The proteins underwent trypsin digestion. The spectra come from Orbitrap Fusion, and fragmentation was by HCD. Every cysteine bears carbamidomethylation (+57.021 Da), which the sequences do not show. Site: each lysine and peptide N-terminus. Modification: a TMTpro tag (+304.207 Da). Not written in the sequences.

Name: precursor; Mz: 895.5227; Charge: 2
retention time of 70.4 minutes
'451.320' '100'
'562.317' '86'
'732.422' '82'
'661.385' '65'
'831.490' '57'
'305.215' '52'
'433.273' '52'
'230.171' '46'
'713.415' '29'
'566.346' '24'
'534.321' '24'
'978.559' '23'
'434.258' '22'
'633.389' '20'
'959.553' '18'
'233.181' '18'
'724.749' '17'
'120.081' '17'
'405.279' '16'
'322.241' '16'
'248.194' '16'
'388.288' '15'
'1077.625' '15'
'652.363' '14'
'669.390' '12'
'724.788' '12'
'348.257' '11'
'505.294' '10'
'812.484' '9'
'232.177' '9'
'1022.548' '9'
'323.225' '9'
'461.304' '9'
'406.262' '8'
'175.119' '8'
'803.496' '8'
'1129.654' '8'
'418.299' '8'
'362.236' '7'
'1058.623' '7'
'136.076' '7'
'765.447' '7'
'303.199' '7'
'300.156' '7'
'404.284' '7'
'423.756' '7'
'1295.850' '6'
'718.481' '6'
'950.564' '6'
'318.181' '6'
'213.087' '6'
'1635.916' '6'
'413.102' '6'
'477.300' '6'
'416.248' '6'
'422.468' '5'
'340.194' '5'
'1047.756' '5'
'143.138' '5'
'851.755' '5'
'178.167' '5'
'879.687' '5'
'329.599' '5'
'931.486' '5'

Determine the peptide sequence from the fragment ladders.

The precursor at m/z 895.5227 with charge 2+ has a neutral mass of 1789.031 Da.

The y series is read from the C-terminus and starts from water plus a proton (19.018):
y1 451.320: +432.302 = K(+304.21)
y2 566.346: +115.026 = D
y3 713.415: +147.069 = F
y4 812.484: +99.069 = V
y5 959.553: +147.069 = F
y6 1058.623: +99.070 = V
y7 1129.654: +71.031 = A
From the last y ion to the intact peptide (MH+): 660.38 = an unassigned stretch

Starting from a proton (1.007), the b series reads from the N-terminus:
b1 433.273: +432.266 = Q with the terminal +304.21
b2 562.317: +129.044 = E
b3 661.385: +99.068 = V
b4 732.422: +71.037 = A
b5 831.490: +99.068 = V
b6 978.559: +147.069 = F
b7 1077.625: +99.066 = V
Last b ion to MH+ minus water: 694.40 = an unassigned stretch

The peptide assignment is QEVAVFVFDK, for which the calculated mass is 1789.027 Da.

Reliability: 0.99
Peak annotations: imm. F = 120.08, internal EVA = 300.16, cleaved tag = 305.22, internal AVF = 318.18, a(1)+ = 405.28, b(1)+ = 433.27, y(1)+ = 451.32, a(2)+ = 534.32, b(2)+ = 562.32, y(2)+ = 566.35, a(3)+ = 633.39, b(3)+ = 661.39, y(3)+ = 713.42, b(4)+ = 732.42, a(5)+ = 803.50, y(4)+ = 812.48, b(5)+ = 831.49, a(6)+ = 950.56, y(5)+ = 959.55, b(6)+ = 978.56, y(6)+ = 1058.62, b(7)+ = 1077.63, y(7)+ = 1129.65